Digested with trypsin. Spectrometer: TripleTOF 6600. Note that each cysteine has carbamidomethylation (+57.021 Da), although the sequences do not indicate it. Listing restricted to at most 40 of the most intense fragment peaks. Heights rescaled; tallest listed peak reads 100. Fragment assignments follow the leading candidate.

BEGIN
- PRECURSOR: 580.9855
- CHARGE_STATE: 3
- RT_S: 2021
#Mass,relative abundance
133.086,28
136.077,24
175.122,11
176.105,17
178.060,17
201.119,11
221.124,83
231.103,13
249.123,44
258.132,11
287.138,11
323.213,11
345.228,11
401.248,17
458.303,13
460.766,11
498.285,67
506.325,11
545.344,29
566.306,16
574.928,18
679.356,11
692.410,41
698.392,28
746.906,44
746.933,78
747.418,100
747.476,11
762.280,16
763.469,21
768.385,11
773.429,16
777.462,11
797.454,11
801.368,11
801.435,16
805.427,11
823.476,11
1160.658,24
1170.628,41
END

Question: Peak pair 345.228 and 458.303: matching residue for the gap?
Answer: Observed 113.075, residue mass 113.084, matched to leucine or isoleucine (L/I).

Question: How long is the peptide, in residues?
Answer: Peptide length = 15 residues.

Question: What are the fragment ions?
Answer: y1 +R = 175.122; y3 +GL = 345.228; y4 +L = 458.303; y5 +S = 545.344; y6 +F = 692.410; y10 = 1170.628; y12(2+) +PK = 698.392; y13(2+) +P = 746.906; y13(3+) = 498.285; y14(2+) +T = 797.454; b2 +FT = 249.123; imm(Y) = 136.077

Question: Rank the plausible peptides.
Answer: FTPPKPFYAFSLGLR
Confidence: very high